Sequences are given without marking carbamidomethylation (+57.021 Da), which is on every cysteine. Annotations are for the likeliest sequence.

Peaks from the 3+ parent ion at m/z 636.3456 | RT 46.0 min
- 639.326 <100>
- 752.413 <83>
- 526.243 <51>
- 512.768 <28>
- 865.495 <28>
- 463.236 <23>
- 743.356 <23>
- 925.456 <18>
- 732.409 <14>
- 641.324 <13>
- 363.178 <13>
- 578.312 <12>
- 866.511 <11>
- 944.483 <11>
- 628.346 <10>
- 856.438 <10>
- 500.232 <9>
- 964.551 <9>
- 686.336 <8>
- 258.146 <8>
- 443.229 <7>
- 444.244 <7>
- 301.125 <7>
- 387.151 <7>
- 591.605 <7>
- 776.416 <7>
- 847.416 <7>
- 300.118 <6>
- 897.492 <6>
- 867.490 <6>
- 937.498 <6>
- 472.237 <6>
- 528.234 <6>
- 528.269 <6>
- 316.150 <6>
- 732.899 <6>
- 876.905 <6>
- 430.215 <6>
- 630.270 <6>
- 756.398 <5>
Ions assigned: y3 (363.18), y4 (526.24), y5 (639.33), y6 (752.41), y7 (865.50), y8 (964.55), y13++ (732.41), b3 (258.15), b5 (444.24), b8 (743.36), b9 (856.44), b10-H2O (925.46), int PSD (300.12), int SDI (316.15), int SPSD (387.15), int PSDIS (500.23)
Interpretation: ISGVSPSDISVLLIYMGR
Confidence in the match: secure
Alternatives: none
Mods: none
Elemental formula: C85H143N21O26S
Matched intensity: 65%
Backbone bonds with an ion: 10 of 17
Stretches of unproven order: I1-G3, V4-S5, P6-D8, M16-R18

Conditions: Sample from Flavobacterium sp. F52. Recorded for this sample: strain: DSM2064 (UW101); material: whole cells; medium: minimal A medium with xyloglucan. Digestion protease: trypsin. These spectra were measured on Orbitrap Fusion.